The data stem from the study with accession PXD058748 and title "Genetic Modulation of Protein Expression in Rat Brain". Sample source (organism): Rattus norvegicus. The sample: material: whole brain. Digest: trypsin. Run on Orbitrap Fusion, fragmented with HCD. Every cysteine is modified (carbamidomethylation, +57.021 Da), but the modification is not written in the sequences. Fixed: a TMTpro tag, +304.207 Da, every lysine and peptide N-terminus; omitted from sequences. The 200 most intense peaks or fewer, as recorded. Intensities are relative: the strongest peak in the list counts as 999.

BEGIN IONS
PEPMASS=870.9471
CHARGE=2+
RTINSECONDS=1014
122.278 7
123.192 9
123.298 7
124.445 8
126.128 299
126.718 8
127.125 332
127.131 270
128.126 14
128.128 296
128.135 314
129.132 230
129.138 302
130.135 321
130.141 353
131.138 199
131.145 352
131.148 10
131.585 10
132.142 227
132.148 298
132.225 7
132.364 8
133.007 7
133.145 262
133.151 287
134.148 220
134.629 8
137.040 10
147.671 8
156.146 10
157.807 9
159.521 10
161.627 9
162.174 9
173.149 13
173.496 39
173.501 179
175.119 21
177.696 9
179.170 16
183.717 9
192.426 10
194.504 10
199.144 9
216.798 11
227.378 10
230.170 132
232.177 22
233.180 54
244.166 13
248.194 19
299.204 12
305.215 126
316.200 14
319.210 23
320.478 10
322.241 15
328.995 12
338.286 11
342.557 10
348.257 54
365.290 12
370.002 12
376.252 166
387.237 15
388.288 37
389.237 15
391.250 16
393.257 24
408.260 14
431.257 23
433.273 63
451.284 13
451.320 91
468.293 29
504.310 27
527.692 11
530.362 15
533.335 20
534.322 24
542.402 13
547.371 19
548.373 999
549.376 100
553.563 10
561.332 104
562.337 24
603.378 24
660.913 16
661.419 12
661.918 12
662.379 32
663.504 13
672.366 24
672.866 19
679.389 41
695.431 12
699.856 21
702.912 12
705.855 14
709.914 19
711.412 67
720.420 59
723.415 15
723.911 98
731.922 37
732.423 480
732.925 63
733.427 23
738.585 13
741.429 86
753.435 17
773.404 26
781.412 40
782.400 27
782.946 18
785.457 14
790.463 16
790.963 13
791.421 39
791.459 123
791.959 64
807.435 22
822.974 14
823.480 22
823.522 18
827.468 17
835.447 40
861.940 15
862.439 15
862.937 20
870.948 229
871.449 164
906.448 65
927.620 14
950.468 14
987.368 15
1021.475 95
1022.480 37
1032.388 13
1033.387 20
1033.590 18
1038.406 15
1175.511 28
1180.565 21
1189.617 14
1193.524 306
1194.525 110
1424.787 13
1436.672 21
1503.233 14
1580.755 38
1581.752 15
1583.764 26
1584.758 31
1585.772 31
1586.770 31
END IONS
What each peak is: y2 = 548.37, tag reporter = 130.14, tag reporter = 131.15, tag reporter = 127.13, tag reporter = 130.14, tag reporter = 128.14, b9 = 1193.52, tag reporter = 129.14, tag reporter = 126.13, tag reporter = 132.15, tag reporter = 128.13, tag reporter = 133.15, tag reporter = 127.13, tag reporter = 133.15, tag reporter = 129.13, precursor++ = 870.95, tag reporter = 132.14, tag reporter = 134.15, tag reporter = 131.14, b1 = 376.25, precursor++ 13C = 871.45, intact tag = 305.22, b9 13C = 1194.53, b3 = 561.33, y2 13C = 549.38, b7 = 1021.48, y1 = 451.32, b6 = 906.45, b2 = 433.27, y4 = 720.42, a1 = 348.26, y5 = 835.45, b5 = 791.42, b7 13C = 1022.48, b4 = 662.38, b9-H2O = 1175.51, b5-H2O = 773.40, b3 13C = 562.34, y8 = 1180.57, a3 = 533.34, precursor-H2O++ 13C2 = 862.94, precursor-H2O++ 13C = 862.44, precursor-H2O++ = 861.94, y2-H2O = 530.36, y6 = 950.47, tag reporter = 128.13, tag reporter = 131.15
Best candidate: AGQTEDDGDPK (prob. 99%)
Calculated mass: 1739.8823 Da
Error: -1.5 ppm
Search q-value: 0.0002
Species: Rattus norvegicus